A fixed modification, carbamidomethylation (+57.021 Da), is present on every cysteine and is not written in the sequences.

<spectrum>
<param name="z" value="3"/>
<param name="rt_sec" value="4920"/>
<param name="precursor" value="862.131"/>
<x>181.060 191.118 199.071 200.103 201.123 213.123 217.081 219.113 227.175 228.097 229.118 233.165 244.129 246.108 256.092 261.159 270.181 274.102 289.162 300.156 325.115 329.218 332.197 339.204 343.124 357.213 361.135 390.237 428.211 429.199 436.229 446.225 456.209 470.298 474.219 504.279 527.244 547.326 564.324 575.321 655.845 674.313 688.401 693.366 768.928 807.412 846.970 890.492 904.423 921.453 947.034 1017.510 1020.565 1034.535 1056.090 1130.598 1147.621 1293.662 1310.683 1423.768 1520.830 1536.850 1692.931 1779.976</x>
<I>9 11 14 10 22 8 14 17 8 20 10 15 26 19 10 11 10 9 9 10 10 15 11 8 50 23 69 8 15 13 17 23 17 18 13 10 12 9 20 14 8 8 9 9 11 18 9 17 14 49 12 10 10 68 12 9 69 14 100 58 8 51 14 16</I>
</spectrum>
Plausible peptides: {"SGTDIAFLSGVLLYLLNNEKFNR": "firm, 99%"}
PTMs: none
Chemical formula: C118H186N30O35
Calculated monoisotopic mass: 2583.3697 Da
Bonds covered: 18 of 22
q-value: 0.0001
Taxon: Escherichia coli
Precursor neutral mass: 2583.371 Da
Ion assignments: 289.162 [y2] | 436.229 [y3] | 564.324 [y4] | 693.366 [y5] | 807.412 [y6] | 921.453 [y7] | 1034.535 [y8] | 1147.621 [y9] | 1310.683 [y10] | 655.845 [y10++] | 1423.768 [y11] | 1536.850 [y12] | 768.928 [y12++] | 1692.931 [y14] | 846.970 [y14++] | 1779.976 [y15] | 890.492 [y15++] | 947.034 [y16++] | 1020.565 [y17++] | 1056.090 [y18++] | 246.108 [b3] | 361.135 [b4] | 474.219 [b5] | 904.423 [y7-NH3] | 1017.510 [y8-NH3] | 1130.598 [y9-NH3] | 1293.662 [y10-NH3] | 228.097 [b3-H2O] | 343.124 [b4-H2O] | 456.209 [b5-H2O] | 527.244 [b6-H2O] | 674.313 [b7-H2O] | 446.225 [a5] | 191.118 [internal-AF-CO] | 199.071 [internal-TD-H2O] | 201.123 [internal-LS] | 217.081 [internal-TD] | 219.113 [internal-AF] | 227.175 [internal-LL] | 229.118 [internal-DI] | 233.165 [internal-FL-CO] | 244.129 [internal-SGV] | 256.092 [internal-GTD-H2O] | 261.159 [internal-FL] | 270.181 [internal-GVL] | 274.102 [internal-GTD] | 300.156 [internal-DIA] | 332.197 [internal-IAF] | 357.213 [internal-LSGV] | 390.237 [internal-LLY] | 504.279 [internal-YLLN]

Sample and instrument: Material from Escherichia coli was analysed. The proteins were cleaved with trypsin. MS instrument: Q Exactive | fragmentation: HCD.